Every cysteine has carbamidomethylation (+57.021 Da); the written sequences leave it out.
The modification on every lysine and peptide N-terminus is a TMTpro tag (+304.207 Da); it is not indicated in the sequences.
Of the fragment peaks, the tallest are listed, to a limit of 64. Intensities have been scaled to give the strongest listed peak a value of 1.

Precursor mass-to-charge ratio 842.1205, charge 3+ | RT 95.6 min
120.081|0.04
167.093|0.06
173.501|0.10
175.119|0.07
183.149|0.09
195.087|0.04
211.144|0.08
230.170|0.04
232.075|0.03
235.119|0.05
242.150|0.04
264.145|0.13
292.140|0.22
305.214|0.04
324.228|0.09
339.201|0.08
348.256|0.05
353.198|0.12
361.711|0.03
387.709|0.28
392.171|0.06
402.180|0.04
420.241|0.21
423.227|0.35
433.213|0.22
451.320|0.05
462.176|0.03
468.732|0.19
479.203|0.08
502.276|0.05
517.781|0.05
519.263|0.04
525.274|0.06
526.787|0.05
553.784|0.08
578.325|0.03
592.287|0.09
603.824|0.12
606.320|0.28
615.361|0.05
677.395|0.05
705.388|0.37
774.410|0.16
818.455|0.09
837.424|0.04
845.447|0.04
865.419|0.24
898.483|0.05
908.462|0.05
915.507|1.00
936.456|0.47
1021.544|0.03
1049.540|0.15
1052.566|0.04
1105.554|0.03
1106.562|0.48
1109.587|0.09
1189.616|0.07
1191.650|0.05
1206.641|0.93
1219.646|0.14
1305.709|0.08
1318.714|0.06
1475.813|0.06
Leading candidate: DWVCALGLVPGHPILLSGCR, probability 0.99
Modifications: only the fixed ones
Precursor error: -0.7 ppm
Bonds covered: 17 of 19
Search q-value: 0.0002
Organism: Rattus norvegicus
Observed mass: 2523.340 Da
Interpreted peaks:
mz,ion
175.12,y1
392.17,y3
479.20,y4
592.29,y5
818.46,y7
915.51,y8
1052.57,y9
526.79,y9^2
1109.59,y10
1206.64,y11
603.82,y11^2
1305.71,y12
1475.81,y14
420.24,b1
606.32,b2
705.39,b3
865.42,b4
936.46,b5
1049.54,b6
1106.56,b7
1219.65,b8
1318.71,b9
462.18,y4-17
898.48,y8-17
517.78,y9-18^2
1189.62,y11-17
578.33,a2
677.40,a3
837.42,a4
908.46,a5
1021.54,a6
1191.65,a8
167.09,int GH-28
183.15,int PI-28
195.09,int GH
211.14,int PI
232.08,int CA
235.12,int HP
242.15,int ALG
292.14,int PGH
324.23,int PIL
402.18,int CALG
502.28,int PGHPI
615.36,int PGHPIL
305.21,whole tag

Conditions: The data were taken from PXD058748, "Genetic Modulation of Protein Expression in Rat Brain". The sample was prepared from Rattus norvegicus. Recorded for this sample: material: whole brain. The protease here was trypsin. Fragmentation: HCD; instrument: Orbitrap Fusion.